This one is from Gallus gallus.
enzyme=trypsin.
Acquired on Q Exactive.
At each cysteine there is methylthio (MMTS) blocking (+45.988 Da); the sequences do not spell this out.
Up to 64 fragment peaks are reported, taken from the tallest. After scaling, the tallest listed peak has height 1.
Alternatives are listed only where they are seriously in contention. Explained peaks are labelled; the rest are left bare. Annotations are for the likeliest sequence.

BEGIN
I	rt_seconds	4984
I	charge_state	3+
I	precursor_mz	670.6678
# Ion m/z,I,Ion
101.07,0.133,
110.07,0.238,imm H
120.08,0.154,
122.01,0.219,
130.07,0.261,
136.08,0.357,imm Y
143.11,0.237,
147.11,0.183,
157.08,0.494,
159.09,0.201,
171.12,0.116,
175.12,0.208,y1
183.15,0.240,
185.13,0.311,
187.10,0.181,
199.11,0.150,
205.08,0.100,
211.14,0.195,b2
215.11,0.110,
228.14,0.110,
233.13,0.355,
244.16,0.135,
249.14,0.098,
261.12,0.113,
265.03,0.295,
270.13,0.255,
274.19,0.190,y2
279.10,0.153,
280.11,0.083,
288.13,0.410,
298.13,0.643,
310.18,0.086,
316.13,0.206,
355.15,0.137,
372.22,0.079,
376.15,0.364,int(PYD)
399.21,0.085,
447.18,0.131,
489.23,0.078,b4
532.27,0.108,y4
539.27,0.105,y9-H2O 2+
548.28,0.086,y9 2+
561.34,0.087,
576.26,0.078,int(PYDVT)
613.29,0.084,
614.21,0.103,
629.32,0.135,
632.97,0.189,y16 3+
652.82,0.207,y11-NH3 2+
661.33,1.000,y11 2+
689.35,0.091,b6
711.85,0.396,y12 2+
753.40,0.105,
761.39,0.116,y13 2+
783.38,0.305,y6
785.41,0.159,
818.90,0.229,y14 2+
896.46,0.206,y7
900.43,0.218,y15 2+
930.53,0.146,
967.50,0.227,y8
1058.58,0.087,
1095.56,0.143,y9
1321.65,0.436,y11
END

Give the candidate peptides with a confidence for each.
{"LPYDVTPEQALNHEEVR": 0.99}